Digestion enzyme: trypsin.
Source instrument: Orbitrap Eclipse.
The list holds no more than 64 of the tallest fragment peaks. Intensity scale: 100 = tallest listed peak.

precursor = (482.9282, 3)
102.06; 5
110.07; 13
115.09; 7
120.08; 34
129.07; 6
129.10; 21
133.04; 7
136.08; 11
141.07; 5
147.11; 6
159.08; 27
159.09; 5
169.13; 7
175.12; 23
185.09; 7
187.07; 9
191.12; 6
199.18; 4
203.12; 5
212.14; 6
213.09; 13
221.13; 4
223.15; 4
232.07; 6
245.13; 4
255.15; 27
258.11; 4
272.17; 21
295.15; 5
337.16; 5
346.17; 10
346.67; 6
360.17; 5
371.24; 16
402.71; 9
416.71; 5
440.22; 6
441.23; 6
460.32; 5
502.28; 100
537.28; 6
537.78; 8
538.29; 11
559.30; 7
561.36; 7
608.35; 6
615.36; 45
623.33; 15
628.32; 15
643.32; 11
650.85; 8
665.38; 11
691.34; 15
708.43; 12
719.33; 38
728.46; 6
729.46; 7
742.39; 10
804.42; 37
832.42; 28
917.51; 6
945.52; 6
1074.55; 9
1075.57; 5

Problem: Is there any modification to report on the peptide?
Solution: Yes, it carries carbamidomethylation on C6.

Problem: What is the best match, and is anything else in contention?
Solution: FARPSC(cam)LIMVPR [99%]

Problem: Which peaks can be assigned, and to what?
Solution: immonium F at 120.08, immonium C(cam) at 133.04, y_1 at 175.12, int(PS) at 185.09, a_2 at 191.12, int(IM) at 245.13, y_2-NH3 at 255.15, y_2 at 272.17, b_6 2+ at 360.17, y_3 at 371.24, b_7 2+ at 416.71, y_4 at 502.28, b_5 at 559.30, y_5 at 615.36, b_11-NH3 2+ at 628.32, a_6 at 691.34, b_6 at 719.33, a_7 at 804.42, b_7 at 832.42

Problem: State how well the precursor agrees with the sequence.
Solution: With a calculated m/z of 482.9285, the error comes to -0.5 ppm.

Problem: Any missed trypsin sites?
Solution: Zero.

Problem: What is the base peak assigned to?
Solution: m/z 502.28 = y_4; the last 4 residues (MVPR), charge 1+.